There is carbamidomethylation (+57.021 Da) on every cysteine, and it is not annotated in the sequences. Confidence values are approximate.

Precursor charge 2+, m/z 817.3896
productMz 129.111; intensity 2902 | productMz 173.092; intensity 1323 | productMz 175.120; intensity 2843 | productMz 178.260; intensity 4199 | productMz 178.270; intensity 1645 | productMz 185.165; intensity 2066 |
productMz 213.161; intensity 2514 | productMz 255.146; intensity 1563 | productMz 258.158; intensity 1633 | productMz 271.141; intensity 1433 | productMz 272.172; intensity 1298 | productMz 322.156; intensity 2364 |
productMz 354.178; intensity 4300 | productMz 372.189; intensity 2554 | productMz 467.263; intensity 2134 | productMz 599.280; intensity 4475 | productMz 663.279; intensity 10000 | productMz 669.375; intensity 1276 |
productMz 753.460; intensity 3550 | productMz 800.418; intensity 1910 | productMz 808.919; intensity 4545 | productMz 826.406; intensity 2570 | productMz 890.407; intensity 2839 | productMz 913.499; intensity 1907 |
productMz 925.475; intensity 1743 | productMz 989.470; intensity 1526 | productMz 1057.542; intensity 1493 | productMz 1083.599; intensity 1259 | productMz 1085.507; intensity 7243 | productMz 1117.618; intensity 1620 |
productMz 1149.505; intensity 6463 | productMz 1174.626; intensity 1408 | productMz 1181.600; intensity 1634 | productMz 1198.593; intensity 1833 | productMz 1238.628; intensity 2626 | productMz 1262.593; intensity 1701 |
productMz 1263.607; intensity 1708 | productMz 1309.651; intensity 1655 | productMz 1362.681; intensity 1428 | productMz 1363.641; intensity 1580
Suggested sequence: AAQTICVNIPEDM[Oxidation]R
Est. probability: 99%
PTMs: oxidation on M13
Matched intensity: 58%
Cleavages seen: 8 of 13
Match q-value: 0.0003
From protein: Probable intracellular PHB depolymerase protein (RHE_CH00017, Q2KE86)
Protein positions: 359-372
Species: Rhizobium etli
What each peak is: 175.120 (y1), 258.158 (y2-CH4SO), 271.141 (b3), 322.156 (y2), 354.178 (b4-H2O), 372.189 (b4), 467.263 (b5-H2O), 599.280 (y5-CH4SO), 663.279 (y5), 826.406 (y7-CH4SO), 890.407 (y7), 925.475 (y8-CH4SO), 989.470 (y8), 1085.507 (y9-CH4SO), 1149.505 (y9), 1198.593 (y10-CH4SO), 1262.593 (y10), 1263.607 (y10 isotope), 1363.641 (y11)

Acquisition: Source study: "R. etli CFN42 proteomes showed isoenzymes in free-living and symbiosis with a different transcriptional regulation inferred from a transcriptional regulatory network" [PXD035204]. Organism: Rhizobium etli CFN 42. Protease: trypsin. Acquired on LTQ with HCD.